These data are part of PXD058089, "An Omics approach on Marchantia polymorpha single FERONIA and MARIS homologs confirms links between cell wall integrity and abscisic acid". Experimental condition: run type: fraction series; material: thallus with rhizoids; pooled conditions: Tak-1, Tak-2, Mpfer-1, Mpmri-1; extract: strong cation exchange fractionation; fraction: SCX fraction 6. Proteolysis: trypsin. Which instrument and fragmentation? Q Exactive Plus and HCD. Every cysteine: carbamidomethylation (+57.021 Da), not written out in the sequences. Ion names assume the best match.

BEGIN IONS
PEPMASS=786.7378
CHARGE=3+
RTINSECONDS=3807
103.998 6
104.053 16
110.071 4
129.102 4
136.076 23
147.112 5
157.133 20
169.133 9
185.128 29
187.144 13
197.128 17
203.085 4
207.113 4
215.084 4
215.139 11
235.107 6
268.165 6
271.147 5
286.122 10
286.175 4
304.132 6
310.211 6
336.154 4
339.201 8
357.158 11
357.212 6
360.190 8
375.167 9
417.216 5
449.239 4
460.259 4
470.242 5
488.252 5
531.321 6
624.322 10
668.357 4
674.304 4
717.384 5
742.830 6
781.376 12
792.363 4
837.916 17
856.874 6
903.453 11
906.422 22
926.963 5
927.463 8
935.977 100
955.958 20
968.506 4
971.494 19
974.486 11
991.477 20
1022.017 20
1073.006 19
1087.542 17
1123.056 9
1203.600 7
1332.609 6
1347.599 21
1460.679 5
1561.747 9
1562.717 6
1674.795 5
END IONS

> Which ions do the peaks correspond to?
147.112 y(1) +K; 531.321 y(4) +QQK; 717.384 y(6) +AD; 903.453 y(8) +GE; 974.486 y(9) +A; 1203.600 y(11) +TQ; 1460.679 y(13) +QE; 1561.747 y(14) +T; 781.376 y(14)++; 837.916 y(15)++ +I; 935.977 y(17)++ +PV; 971.494 y(18)++ +A; 1022.017 y(19)++ +T; 1087.542 y(20)++ +M; 1123.056 y(21)++ +A; 185.128 b(2) +IA; 417.216 b(4) +MT; 488.252 b(5) +A; 129.102 y(1)-H2O; 926.963 y(17)-H2O++; 927.463 y(17)-NH3++; 470.242 b(5)-H2O; 157.133 a(2); 460.259 a(5); 169.133 internal PV-CO; 187.144 internal IT-CO; 197.128 internal PV; 203.085 internal AM; 215.139 internal IT; 268.165 internal APV; 286.122 internal AMT-H2O; 304.132 internal AMT; 310.211 internal PVI; 375.167 internal AMTA; 668.357 internal PVITQE; 104.053 imm. M

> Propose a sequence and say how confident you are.
IAMTAPVITQETQAGEADQQKK, 99%